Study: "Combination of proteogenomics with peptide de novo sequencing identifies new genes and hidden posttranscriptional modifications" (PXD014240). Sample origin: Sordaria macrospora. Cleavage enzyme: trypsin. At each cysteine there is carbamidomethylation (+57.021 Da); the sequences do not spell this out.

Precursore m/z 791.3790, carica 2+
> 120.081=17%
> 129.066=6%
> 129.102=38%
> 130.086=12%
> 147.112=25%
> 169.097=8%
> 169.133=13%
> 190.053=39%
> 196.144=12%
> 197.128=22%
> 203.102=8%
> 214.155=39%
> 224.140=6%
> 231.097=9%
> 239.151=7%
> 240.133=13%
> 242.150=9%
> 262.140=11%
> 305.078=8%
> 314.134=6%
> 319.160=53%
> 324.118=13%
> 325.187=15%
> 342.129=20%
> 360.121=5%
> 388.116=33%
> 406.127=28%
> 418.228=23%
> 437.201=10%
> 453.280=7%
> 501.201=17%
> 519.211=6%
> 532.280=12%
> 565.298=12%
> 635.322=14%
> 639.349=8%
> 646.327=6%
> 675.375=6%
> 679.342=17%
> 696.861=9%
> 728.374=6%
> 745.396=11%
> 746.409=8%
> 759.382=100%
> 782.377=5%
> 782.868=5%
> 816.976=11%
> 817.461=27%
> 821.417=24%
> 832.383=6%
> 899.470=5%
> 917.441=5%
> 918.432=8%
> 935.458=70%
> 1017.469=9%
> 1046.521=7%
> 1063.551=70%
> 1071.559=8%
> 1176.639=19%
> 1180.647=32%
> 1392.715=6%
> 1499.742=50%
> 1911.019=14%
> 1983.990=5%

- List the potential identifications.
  {"(ac)-M(ox)DTIKNAANFVGDK": "highly likely"}

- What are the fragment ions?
  Imm-F at 120.081 | y1-H2O at 129.102 | y1-NH3 at 130.086 | y1 at 147.112 | b1 at 190.053 | y2 at 262.140 | b2 at 305.078 | y3 at 319.160 | b3-CH4SO at 342.129 | b3-H2O at 388.116 | b3 at 406.127 | y4 at 418.228 | b4-H2O at 501.201 | b4 at 519.211 | y10²⁺ at 532.280 | y5 at 565.298 | y12²⁺ at 639.349 | y6 at 679.342 | y13²⁺ at 696.861 | prec-CH4SO²⁺ at 759.382 | prec-H2O²⁺ at 782.377 | prec-NH3²⁺ at 782.868 | y8 at 821.417 | b7 at 832.383 | y9-H2O at 917.441 | y9-NH3 at 918.432 | y9 at 935.458 | b9 at 1017.469 | y10-NH3 at 1046.521 | y10 at 1063.551 | y11 at 1176.639 | y13 at 1392.715

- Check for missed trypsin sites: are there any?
  1 missed: after K5.

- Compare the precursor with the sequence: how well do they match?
  m/z (calc) = 791.3825; error = -4.4 ppm.

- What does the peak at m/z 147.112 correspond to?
  That's y1 at m/z 147.112, in other words the last residue (K), charge 1+.

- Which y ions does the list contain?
  y1, y2, y3, y4, y5, y6, y8, y9, y10, y11, y12 and y13.